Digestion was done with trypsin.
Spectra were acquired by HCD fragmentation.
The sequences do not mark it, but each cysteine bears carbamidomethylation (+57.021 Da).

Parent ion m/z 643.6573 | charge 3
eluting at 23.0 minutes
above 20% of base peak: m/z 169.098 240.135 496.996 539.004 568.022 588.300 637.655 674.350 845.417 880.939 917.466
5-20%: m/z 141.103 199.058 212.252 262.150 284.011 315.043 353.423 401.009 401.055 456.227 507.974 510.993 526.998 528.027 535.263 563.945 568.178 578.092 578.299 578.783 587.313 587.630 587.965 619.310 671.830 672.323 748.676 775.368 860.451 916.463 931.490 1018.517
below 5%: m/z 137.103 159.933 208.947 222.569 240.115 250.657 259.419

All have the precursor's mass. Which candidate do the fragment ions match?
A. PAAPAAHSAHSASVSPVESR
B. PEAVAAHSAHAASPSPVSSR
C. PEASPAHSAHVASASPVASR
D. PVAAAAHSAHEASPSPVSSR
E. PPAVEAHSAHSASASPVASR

Candidate A: PAAPAAHSAHSASVSPVESR. b and y ions that find a matching peak: 16 for A, 2 for B, 2 for C, 2 for D and 3 for E.

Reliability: firm
Peak assignments:
mz,ion
141.10,a(2)
169.10,b(2)
240.14,b(3)
262.15,y(2)
456.23,b(10)²⁺
535.26,b(12)²⁺
578.30,y(11)²⁺
578.78,b(13)²⁺
587.31,y(5)
587.63,y(18)³⁺
587.97,y(18)³⁺ M+1
588.30,y(18)³⁺ M+2
619.31,b(14)-H2O²⁺
637.66,precursor-H2O³⁺
671.83,b(15)²⁺
674.35,y(6)
845.42,y(17)²⁺
860.45,y(8)
880.94,y(18)²⁺
916.46,y(19)²⁺
931.49,y(9)
1018.52,y(10)